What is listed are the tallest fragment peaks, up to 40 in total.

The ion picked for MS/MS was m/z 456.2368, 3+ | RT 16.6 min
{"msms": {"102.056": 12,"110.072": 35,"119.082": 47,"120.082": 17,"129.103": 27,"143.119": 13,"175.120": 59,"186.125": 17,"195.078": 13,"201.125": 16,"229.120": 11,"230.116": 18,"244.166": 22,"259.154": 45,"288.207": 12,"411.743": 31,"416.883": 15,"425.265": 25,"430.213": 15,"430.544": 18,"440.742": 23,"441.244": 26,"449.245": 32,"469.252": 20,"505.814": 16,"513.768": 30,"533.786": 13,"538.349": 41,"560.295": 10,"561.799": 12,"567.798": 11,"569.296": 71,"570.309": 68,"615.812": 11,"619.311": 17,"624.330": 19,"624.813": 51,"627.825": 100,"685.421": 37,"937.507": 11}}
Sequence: TQAEDHFLHLR (almost certain)
Modified residues: none | Chemical formula: C60H91N19O18 | Precursor mass error: +7.0 ppm | Bonds covered: 9 of 10 | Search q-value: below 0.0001 | Protein match: ABC transporter (DEACI_1023, A0A8S0X3U3) | Protein positions: 266-276 | Neutral mass: 1365.689 Da | Stretches of unproven order: T1-Q2
Marked peaks: y9^2+ = 569.296, y1 = 175.120, y10-NH3^2+ = 624.813, y4 = 538.349, y5 = 685.421, H immonium = 110.072, y6^2+ = 411.743, y3 = 425.265, y7^2+ = 469.252, y10-H2O^2+ = 624.330, b2 = 230.116, F immonium = 120.082, y8^2+ = 533.786, E immonium = 102.056, y2 = 288.207, y7 = 937.507, y9-H2O^2+ = 560.295

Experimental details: The material is from Acididesulfobacillus acetoxydans. Sample details: strain: DSM 29876; material: cells; medium: anoxic basal medium with glycerol and yeast extract; time: mid-exponential phase; treatment: nitrate as electron acceptor (20 mM nitrate). Proteins were subjected to digestion with trypsin. Instrument = Orbitrap Exploris 480; fragmentation = HCD.